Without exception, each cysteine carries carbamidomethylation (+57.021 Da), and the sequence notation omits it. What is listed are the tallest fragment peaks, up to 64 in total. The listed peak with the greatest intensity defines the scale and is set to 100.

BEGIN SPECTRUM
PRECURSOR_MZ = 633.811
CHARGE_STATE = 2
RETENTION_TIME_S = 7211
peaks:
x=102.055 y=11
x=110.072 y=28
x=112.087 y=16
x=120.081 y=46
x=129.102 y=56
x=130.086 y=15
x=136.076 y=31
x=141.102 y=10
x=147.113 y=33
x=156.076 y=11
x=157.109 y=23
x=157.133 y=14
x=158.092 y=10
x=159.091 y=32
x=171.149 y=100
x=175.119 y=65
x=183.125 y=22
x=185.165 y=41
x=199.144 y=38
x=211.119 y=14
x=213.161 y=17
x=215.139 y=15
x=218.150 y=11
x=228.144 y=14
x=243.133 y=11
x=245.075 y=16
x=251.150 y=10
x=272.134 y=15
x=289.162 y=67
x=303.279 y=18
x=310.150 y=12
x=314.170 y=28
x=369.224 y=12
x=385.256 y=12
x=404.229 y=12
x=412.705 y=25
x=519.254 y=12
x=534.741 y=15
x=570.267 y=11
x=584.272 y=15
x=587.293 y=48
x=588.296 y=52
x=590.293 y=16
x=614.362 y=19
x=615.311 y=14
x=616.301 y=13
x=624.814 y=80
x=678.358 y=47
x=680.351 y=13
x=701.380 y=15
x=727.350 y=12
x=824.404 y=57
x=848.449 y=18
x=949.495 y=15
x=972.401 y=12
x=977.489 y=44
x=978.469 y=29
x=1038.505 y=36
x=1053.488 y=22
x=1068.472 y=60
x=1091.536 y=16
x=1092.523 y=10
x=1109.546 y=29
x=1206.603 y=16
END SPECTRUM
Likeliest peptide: VVDEPHADWAK
Est. probability: 0.99
Modified residues: none
Intensity explained: 35%
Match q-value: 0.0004
Organism: Homo sapiens
Observed mass: 1265.607 Da
Cleavage: one end was not made by the enzyme
Assignments: 102.055 is imm(E), 110.072 is imm(H), 129.102 is y1-H2O, 130.086 is y1-NH3, 147.113 is y1, 159.091 is imm(W), 171.149 is a2, 199.144 is b2, 218.150 is y2, 314.170 is b3, 404.229 is y3, 412.705 is y7++, 519.254 is y4, 534.741 is y9++, 584.272 is y10++, 590.293 is y5, 727.350 is y6, 824.404 is y7, 1068.472 is y9

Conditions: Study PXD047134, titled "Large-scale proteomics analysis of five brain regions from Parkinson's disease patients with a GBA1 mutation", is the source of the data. In terms of species, the sample is from Homo sapiens. Recorded for this sample: material: brain tissue; clinical group: idiopathic Parkinson's disease. For digestion, trypsin was used. The spectra come from Q Exactive HF, and fragmentation was by HCD.